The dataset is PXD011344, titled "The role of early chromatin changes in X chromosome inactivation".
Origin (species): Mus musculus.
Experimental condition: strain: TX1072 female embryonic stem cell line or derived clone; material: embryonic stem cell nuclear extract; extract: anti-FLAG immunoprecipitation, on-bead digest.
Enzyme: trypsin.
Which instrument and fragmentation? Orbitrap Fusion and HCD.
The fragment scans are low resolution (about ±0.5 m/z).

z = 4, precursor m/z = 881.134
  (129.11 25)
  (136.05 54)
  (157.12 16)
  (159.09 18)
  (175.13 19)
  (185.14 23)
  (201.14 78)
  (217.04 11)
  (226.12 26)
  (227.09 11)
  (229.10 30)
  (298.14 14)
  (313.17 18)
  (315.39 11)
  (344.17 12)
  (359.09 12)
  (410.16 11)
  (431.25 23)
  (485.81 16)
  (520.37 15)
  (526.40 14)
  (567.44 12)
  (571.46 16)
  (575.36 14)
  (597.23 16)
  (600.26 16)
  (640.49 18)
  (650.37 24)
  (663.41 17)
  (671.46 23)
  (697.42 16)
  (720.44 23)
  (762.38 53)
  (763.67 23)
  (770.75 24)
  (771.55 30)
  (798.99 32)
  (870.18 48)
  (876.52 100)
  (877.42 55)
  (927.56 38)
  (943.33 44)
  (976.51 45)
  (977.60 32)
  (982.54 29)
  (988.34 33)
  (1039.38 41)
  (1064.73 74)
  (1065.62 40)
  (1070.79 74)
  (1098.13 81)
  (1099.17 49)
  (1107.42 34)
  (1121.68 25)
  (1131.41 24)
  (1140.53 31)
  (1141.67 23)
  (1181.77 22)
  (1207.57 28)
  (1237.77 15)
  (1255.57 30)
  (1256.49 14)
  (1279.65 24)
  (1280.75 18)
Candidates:
1. SPQPPVEEEDEHFDDTVVCLDTYNCDLHFK | highly likely
PTMs: none; Elemental formula: C153H221N37O55S2; Monoisotopic mass: 3520.5075 Da; Intensity explained: 36%; Bonds covered: 11 of 29; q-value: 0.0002; From protein: Heterogeneous nuclear ribonucleoprotein U (Hnrnpu, Q8VEK3); Location: 247-276; Taxon: Mus musculus; Order not fixed by the main ion series: S1-P2, P5-D10, E11-D14, D15-V17, V18-L20, Y23-N24, C25-L27, H28-K30
Peaks accounted for:
b15++ or y7: 876.52
y27+++: 1070.79
imm(Y): 136.05
y6: 762.38
b17++: 976.51
y16++: 943.33
y8: 1039.38
y9: 1140.53
y10: 1255.57
y20++: 1207.57
y1-H2O: 129.11
y3: 431.25
y9 isotope: 1141.67
b2: 185.14
b3: 313.17
a2: 157.12
y8++: 520.37
y4-H2O: 526.40
y10 isotope: 1256.49
b4: 410.16